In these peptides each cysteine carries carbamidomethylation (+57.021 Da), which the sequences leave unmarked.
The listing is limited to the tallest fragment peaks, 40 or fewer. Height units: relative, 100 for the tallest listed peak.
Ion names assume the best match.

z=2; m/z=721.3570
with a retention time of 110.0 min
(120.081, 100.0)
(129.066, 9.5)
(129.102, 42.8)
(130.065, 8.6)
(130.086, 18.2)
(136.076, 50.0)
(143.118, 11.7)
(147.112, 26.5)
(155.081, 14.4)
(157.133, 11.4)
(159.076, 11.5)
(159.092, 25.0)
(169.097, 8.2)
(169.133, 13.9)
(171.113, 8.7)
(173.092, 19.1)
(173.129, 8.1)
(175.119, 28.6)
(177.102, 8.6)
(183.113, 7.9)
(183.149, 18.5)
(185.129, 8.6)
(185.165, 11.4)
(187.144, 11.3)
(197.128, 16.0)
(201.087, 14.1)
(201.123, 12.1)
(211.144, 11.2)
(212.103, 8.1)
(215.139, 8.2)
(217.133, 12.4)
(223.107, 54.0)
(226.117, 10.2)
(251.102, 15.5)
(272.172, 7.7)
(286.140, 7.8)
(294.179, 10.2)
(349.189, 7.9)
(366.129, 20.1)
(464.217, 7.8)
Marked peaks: y1 +K at 147.112, y3 +AM at 349.189, y4 +D at 464.217, b2 +SY at 251.102, b3 +D at 366.129, y1-H2O at 129.102, y1-NH3 at 130.086, a2 at 223.107, int(DAV) at 286.140, Y immonium at 136.076
Candidate: SYDAVMVLVDAMK
Conf.: favoured
Neutral mass: 1440.699 Da

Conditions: Sample conditions: organism: wastewater treatment plant microbial community; extract: total protein, tryptic peptides. Peptides were produced with trypsin as the protease. The mass spectrometer used was Q Exactive Plus, with HCD as the fragmentation method.